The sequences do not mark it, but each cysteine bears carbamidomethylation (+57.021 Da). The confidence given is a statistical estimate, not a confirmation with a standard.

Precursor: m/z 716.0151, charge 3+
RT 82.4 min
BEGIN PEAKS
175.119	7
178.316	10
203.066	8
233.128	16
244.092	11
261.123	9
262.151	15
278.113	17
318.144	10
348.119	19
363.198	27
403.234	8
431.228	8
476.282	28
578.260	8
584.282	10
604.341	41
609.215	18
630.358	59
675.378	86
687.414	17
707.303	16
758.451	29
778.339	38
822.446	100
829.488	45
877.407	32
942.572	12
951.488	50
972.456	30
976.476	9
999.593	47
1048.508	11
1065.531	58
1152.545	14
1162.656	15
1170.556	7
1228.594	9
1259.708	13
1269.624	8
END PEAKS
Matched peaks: y5 at 578.260, y6 +E at 707.303, y7 +A at 778.339, y8 +V at 877.407, y9 +V at 976.476, b5 at 584.282, b9 at 972.456, b11 +PT at 1170.556, b12 +V at 1269.624, y3-NH3 at 318.144, b11-H2O at 1152.545
Likeliest peptide: FADIHPAGYPTVVAEENMGK (confidence 90%)
Theoretical neutral mass: 2145.0201 Da
Explained intensity: 19%
Bond coverage: 7 of 19
Observed mass: 2145.023 Da
Order not shown by the fragments: F1-H5, P6-Y9, P10-T11, E16-K20
Probably co-isolated: DSYNEFAQLTSR, 2+, precursor 715.83. Ions: y1 at 175.119, b2 at 203.066, y2 at 262.151, y3 at 363.198, y4 at 476.282, y5 at 604.341, b5 at 609.215, y6 at 675.378, y7 at 822.446, y8 at 951.488, y9 at 1065.531, y10 at 1228.594

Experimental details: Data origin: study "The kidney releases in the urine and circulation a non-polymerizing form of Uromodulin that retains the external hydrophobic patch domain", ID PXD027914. Conditions of this sample: organism: Homo sapiens; method: Orbitrap Fusion Lumos, trypsin digest, EThcD. The digestion used trypsin. Frag. method: HCD.